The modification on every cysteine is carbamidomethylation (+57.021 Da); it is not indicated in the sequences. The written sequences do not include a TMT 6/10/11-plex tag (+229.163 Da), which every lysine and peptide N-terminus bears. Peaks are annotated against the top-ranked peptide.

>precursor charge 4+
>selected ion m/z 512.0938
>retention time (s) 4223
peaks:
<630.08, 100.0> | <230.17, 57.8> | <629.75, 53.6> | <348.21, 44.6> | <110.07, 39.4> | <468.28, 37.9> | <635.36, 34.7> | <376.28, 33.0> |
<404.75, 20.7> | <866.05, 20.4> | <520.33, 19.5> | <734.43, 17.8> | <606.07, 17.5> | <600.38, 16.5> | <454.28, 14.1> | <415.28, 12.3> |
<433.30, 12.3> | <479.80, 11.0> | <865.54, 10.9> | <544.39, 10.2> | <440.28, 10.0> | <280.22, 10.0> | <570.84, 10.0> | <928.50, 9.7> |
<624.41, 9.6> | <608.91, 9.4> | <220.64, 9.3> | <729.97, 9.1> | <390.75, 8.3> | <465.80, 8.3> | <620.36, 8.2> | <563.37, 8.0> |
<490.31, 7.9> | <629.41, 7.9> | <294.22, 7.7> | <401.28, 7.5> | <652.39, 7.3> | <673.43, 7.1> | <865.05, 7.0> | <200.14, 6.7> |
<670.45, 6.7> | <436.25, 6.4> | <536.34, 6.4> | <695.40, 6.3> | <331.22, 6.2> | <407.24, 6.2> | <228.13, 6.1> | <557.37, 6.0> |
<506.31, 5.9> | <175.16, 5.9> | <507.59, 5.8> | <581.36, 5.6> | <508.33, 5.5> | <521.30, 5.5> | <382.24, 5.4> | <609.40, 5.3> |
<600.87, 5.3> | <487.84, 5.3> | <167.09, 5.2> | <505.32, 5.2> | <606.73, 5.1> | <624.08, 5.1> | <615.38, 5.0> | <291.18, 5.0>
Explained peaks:
y1 +K 376.28
y4^2 +QLK 487.84
y5^2 +L 544.39
y6^2 +E 608.91
y7^2 +E 673.43
y8^2 +L 729.97
b1^2 +K 294.22
b3^2 +LE 415.28
b4^2 +E 479.80
b5^2 +L 536.34
b6^2 +Q 600.38
b8^3 +LK 557.37
precursor-H2O^4 507.59
whole tag 230.17
First choice: KLEELQLKK (99%)
Mods: only the fixed ones
Chemical formula: C83[13C]16H173N17[15N]4O23
Calculated monoisotopic mass: 2044.3431 Da
From protein: Serine/threonine-protein phosphatase 2A 56 kDa regulatory subunit alpha isoform (Ppp2r5a, Q6PD03)
Location: 457-465
Neutral mass: 2044.346 Da
Order not fixed by the main ion series: L7-K8

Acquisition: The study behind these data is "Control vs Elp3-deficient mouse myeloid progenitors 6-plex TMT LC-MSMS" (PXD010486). Organism: Mus musculus. The study asks how loss of the tRNA-modifying Elongator subunit Elp3 changes the proteome of mouse bone marrow myeloid progenitors. Three pooled control (Elp3fl/fl) and three Elp3-deficient (Elp3fl/fl vav-iCre) samples were labelled with TMT 6-plex, combined and analysed together. Conditions of this sample: material: bone marrow myeloid progenitor cells (Lineage- Sca1- Kit+); genotypes mixed: control (Elp3 floxed) and Elp3-deficient (Elp3 floxed vav-iCre), 3 each. The proteins underwent trypsin digestion. Analysis was carried out on Q Exactive.